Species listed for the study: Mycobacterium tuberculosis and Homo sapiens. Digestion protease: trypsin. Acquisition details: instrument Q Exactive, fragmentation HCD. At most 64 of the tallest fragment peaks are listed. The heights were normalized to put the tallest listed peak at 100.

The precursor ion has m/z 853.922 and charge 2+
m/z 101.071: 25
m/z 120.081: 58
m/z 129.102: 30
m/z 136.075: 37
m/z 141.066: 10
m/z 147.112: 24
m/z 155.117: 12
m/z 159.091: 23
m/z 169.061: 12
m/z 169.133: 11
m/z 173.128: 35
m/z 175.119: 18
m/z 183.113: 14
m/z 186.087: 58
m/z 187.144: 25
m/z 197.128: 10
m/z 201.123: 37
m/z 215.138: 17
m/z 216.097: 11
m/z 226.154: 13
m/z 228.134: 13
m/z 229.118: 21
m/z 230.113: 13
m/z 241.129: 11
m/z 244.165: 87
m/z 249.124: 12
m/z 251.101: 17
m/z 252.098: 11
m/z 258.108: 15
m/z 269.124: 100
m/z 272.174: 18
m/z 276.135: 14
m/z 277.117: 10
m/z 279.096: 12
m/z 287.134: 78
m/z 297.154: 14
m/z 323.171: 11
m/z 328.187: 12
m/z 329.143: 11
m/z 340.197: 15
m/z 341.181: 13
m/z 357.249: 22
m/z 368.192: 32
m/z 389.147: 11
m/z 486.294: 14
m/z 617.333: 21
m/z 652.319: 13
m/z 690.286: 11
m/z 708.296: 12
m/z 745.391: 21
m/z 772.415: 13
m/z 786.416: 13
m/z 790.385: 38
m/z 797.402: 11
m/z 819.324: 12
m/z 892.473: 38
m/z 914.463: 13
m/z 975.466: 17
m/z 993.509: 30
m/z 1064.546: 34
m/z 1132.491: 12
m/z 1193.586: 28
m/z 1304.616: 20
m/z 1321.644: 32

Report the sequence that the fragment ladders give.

Precursor neutral mass is 1705.829 Da (m/z 853.922, charge state 2+).

The y ladder begins at 19.018 (water plus a proton) and is read from the C-terminus:
y1 147.112: +128.094 = K
y2 244.165: +97.053 = P
y3 357.249: +113.084 = L/I
y4 486.294: +129.045 = E
y5 617.333: +131.039 = M
y6 745.391: +128.058 = Q
y8 993.509: +248.118 = a gap consistent with F + T
y9 1064.546: +71.037 = A
y10 1193.586: +129.040 = E
y11 1321.644: +128.058 = Q
MH+ exceeds the last y ion by 385.19, corresponding to a gap of unknown composition

b ladder (N-terminus first), start = proton (1.007):
b2 186.087: +185.080 = a gap consistent with A + N, or G + Q
b3 287.134: +101.047 = T

b 287.134 plus y 1321.644 differs from the neutral mass plus two protons by 99.07 = V

Partial sequence: {185.080}TVQEA{248.118}QMELPK. Each L may be isoleucine.

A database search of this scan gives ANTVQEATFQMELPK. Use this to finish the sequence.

185.080: AN, 185.080 by calculation
248.118: TF, 248.116 by calculation
Whole peptide: calculated 1705.835 Da, measured 1705.829.

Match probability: 0.99
Interpreted peaks:
m/z 269.124: b(3)-H2O
m/z 244.165: y(2)
m/z 287.134: b(3)
m/z 186.087: b(2)
m/z 120.081: immonium F
m/z 201.123: internal TV
m/z 173.128: internal TV-CO
m/z 1064.546: y(9)
m/z 1321.644: y(11)
m/z 368.192: b(4)-H2O
m/z 993.509: y(8)
m/z 129.102: y(1)-H2O
m/z 1193.586: y(10)
m/z 101.071: immonium Q
m/z 147.112: y(1)
m/z 357.249: y(3)
m/z 745.391: y(6)
m/z 617.333: y(5)
m/z 1304.616: y(11)-NH3
m/z 258.108: internal QE
m/z 276.135: internal FQ
m/z 486.294: y(4)
m/z 183.113: internal TV-H2O
m/z 230.113: internal QE-CO
m/z 228.134: internal VQ
m/z 226.154: y(2)-H2O
m/z 652.319: y(11)-H2O²⁺
m/z 249.124: internal TF
m/z 169.061: b(2)-NH3
m/z 329.143: internal QEA
m/z 216.097: internal NT
m/z 389.147: internal QME